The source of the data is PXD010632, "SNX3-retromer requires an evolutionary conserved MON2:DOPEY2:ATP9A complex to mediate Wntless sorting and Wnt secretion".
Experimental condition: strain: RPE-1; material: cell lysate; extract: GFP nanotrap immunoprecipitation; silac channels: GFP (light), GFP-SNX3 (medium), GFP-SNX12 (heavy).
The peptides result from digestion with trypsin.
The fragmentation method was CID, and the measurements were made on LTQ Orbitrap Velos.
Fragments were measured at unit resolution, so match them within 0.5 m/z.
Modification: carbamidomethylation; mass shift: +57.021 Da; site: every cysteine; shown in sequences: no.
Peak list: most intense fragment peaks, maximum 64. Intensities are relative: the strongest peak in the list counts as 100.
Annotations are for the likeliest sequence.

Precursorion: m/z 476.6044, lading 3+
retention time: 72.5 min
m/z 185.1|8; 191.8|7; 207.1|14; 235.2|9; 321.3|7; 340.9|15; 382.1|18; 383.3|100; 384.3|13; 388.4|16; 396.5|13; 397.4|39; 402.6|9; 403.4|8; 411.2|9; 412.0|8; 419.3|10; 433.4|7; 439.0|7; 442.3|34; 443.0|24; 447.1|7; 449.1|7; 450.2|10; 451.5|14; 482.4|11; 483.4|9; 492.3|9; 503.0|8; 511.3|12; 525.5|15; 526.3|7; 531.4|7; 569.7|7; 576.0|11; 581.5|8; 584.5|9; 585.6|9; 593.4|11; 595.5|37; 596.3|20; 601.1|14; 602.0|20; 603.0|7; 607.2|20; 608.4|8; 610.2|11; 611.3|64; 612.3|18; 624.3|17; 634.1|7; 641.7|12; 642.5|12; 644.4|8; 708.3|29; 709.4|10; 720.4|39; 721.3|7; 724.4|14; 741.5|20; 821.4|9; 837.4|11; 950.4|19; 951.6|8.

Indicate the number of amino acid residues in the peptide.
Its length is 12 residues.

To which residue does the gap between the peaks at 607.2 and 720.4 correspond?
The gap amounts to 113.2; the matching residue is leucine or isoleucine (L/I) at residue mass 113.1.

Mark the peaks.
b7 2+ = 411.2 | b9 2+ = 525.5 | y5 = 607.2 | b11 2+ = 624.3 | b6 = 708.3 | b6 iso1 = 709.4 | y6 = 720.4 | y6 iso1 = 721.3 | b7 = 821.4 | b8 = 950.4 | b8 iso1 = 951.6

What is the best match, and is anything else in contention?
LQTHDIIEVPTR(+6.02) (prob. 0.95)

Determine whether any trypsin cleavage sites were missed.
No, none.

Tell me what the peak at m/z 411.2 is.
m/z 411.2 is due to b7 2+, that is, the first 7 residues (LQTHDII), charge 2+.